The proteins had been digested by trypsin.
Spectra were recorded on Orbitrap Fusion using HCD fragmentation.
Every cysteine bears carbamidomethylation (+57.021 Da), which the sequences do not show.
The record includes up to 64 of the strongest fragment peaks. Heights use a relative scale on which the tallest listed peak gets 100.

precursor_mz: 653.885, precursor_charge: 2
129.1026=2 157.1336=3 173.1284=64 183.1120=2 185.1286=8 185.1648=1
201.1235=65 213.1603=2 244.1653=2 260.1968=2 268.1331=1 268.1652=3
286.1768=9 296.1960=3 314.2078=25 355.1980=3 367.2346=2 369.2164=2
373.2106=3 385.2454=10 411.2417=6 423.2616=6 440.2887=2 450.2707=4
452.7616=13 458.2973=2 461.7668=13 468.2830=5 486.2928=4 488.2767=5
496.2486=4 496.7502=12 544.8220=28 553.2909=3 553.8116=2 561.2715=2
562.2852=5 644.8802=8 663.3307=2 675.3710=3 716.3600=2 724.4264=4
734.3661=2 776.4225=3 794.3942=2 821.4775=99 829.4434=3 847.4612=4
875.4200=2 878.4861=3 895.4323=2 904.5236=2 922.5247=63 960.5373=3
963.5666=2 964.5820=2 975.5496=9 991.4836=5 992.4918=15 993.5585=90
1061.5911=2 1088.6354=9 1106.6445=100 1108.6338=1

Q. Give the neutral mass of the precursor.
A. Result 1305.755 Da; calc: (m/z − 1.00728) × 2.

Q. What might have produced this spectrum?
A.
  TVIATPSTLYIK | 99%

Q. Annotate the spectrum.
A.
* 1106.6445 = y10+
* 821.4775 = y7+
* 993.5585 = y9+
* 201.1235 = b2+
* 173.1284 = a2+
* 922.5247 = y8+
* 544.8220 = y10-H2O++
* 314.2078 = b3+
* 461.7668 = y8++
* 452.7616 = y8-H2O++
* 385.2454 = b4+
* 1088.6354 = y10-H2O+
* 975.5496 = y9-H2O+
* 286.1768 = IAT internal
* 644.8802 = p-H2O++
* 185.1286 = IA internal
* 411.2417 = y7++
* 423.2616 = y3+
* 468.2830 = b5-H2O+
* 562.2852 = PSTLY internal
* 488.2767 = y9-H2O++
* 724.4264 = y6+
* 486.2928 = b5+
* 157.1336 = IA-CO internal
* 675.3710 = PSTLYI internal
* 296.1960 = b3-H2O+
* 268.1652 = IAT-H2O internal
* 183.1120 = b2-H2O+
* 367.2346 = b4-H2O+
* 129.1026 = y1-H2O+
* 458.2973 = a5+
* 260.1968 = y2+
* 213.1603 = VI internal
* 185.1648 = VI-CO internal

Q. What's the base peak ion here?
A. The signal at m/z 1106.6445 corresponds to y10+, namely the last 10 residues (IATPSTLYIK), charge 1+.

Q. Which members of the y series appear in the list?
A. y2, y3, y6, y7, y8, y9 and y10.

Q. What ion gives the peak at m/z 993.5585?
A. What appears at m/z 993.5585 is y9+, namely the last 9 residues (ATPSTLYIK), charge 1+.

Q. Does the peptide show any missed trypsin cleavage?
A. Count: 0.